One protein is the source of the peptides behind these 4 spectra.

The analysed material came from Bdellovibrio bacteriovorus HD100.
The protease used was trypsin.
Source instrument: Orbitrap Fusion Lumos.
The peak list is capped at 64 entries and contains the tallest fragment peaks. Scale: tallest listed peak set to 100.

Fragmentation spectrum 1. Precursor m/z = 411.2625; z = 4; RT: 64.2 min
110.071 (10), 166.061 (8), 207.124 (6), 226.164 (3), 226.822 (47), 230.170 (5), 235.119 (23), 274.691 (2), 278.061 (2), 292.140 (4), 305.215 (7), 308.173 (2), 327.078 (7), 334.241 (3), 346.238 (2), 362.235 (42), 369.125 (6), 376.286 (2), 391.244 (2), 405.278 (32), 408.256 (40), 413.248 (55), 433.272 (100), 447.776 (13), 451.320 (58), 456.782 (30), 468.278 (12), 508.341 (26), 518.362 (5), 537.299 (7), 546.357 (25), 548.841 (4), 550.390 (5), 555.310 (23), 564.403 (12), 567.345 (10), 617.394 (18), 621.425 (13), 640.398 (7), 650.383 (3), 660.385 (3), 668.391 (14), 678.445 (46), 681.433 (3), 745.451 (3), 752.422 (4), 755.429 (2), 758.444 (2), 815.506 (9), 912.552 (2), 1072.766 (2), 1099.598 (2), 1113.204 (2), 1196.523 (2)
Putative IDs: {"(tmtpro)-GAIALPHGLGK(tmtpro)": 0.99}
Ions assigned: 433.272 [b2+], 451.320 [y1+], 678.445 [y4+], 362.235 [b1+], 408.256 [y5++], 405.278 [a2+], 456.782 [y6++], 508.341 [y2+], 546.357 [b3+], 235.119 [internal-PH], 617.394 [b4+], 621.425 [y3+], 110.071 [imm(H)], 815.506 [y5+], 305.215 [intact tag], 207.124 [internal-PH-CO], 518.362 [a3+], 292.140 [internal-PHG], 548.841 [y8++], 334.241 [a1+], 226.164 [y1++], 308.173 [internal-HGL], 912.552 [y6+]

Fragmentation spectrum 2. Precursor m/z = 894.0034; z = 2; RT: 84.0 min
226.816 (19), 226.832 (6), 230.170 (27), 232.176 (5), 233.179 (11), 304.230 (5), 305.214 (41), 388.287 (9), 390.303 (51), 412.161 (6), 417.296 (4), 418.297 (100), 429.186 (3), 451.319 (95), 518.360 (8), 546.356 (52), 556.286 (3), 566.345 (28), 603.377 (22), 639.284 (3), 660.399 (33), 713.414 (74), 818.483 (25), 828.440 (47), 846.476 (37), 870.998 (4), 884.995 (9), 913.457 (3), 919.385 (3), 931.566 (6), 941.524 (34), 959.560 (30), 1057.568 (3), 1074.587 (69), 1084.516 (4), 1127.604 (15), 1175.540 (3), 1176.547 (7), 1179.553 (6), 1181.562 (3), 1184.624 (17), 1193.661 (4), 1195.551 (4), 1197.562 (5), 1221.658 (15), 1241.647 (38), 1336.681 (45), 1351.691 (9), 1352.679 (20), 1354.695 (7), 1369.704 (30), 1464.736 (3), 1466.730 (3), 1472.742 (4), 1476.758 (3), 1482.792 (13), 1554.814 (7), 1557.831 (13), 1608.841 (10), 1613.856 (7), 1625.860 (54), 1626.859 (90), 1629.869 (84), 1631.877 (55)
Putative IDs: {"(tmtpro)-IQGGWLDFDK(tmtpro)": 0.99}
Ions assigned: 418.297 [b1+], 451.319 [y1+], 713.414 [y3+], 1074.587 [b7+], 546.356 [b2+], 390.303 [a1+], 828.440 [y4+], 1336.681 [b9+], 305.214 [intact tag], 1241.647 [y8+], 846.476 [b5+], 941.524 [y5+], 660.399 [b4+], 1369.704 [y9+], 959.560 [b6+], 566.345 [y2+], 818.483 [a5+], 603.377 [b3+], 1352.679 [y9-NH3+], 1184.624 [y7+], 1127.604 [y6+], 1221.658 [b8+], 1351.691 [y9-H2O+], 884.995 [precursor-H2O++], 518.360 [a2+], 931.566 [a6+], 1193.661 [a8+], 1057.568 [b7-NH3+], 429.186 [internal-QGGW]

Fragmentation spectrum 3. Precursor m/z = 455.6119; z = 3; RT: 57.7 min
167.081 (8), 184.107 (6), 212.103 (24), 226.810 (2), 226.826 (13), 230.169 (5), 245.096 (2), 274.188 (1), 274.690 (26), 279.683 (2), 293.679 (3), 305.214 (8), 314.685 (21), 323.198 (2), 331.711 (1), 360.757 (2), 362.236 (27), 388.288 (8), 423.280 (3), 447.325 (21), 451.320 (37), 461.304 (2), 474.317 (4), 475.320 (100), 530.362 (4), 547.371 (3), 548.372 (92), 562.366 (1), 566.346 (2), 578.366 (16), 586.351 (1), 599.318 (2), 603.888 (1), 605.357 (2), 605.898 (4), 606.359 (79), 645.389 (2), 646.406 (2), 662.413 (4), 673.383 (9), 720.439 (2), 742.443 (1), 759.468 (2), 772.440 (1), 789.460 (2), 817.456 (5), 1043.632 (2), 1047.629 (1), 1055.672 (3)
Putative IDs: {"(tmtpro)-GLMPNPK(tmtpro)": 0.99}
Ions assigned: 475.320 [b2+], 548.372 [y2+], 606.359 [b3+], 451.320 [y1+], 362.236 [b1+], 274.690 [y2++], 212.103 [internal-PN], 447.325 [a2+], 578.366 [a3+], 305.214 [intact tag], 184.107 [internal-PN-CO], 817.456 [b5+], 662.413 [y3+], 530.362 [y2-H2O+], 789.460 [a5+], 759.468 [y4+], 645.389 [y3-NH3+], 323.198 [y3-NH3++], 742.443 [y4-NH3+], 331.711 [y3++]

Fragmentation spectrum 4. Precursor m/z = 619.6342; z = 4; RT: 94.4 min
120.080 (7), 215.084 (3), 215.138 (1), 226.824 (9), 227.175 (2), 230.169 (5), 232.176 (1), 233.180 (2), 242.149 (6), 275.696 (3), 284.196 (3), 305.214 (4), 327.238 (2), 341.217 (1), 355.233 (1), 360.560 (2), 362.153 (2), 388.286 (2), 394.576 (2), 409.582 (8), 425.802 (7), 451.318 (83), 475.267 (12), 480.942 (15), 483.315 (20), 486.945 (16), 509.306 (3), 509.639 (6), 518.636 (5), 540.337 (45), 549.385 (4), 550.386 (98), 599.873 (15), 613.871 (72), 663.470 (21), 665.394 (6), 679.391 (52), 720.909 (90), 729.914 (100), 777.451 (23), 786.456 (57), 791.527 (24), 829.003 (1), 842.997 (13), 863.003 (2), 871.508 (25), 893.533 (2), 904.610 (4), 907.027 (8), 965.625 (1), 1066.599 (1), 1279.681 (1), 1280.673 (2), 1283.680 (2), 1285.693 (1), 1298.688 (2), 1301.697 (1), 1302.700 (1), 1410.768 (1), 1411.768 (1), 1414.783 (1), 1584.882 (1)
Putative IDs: {"(tmtpro)-LK(tmtpro)DNFMTLLGAIVK(tmtpro)": 0.99}
Ions assigned: 729.914 [b7++], 550.386 [y2+], 720.909 [b7-H2O++], 451.318 [y1+], 613.871 [b5++], 786.456 [b8++], 679.391 [b6++], 540.337 [b4++], 871.508 [b10++], 791.527 [y5+], 777.451 [b8-H2O++], 663.470 [y3+], 483.315 [b3++], 842.997 [b9++], 907.027 [b11++], 425.802 [b2++], 120.080 [imm(F)], 242.149 [internal-LGA], 305.214 [intact tag], 904.610 [y6+], 275.696 [y2++], 284.196 [internal-LLG], 863.003 [b10-NH3++], 227.175 [internal-LL], 965.625 [b3+], 215.138 [internal-TL], 355.233 [internal-LLGA], 341.217 [internal-GAIV]

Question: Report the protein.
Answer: Large ribosomal subunit protein uL1 (rplA, Q6MJ04).

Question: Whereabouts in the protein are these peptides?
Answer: GAIALPHGLGK (59-69), IQGGWLDFDK (102-111), GLMPNPK (133-139), LKDNFMTLLGAIVK (183-196).

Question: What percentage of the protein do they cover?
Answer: 42 of 234 residues covered (18%).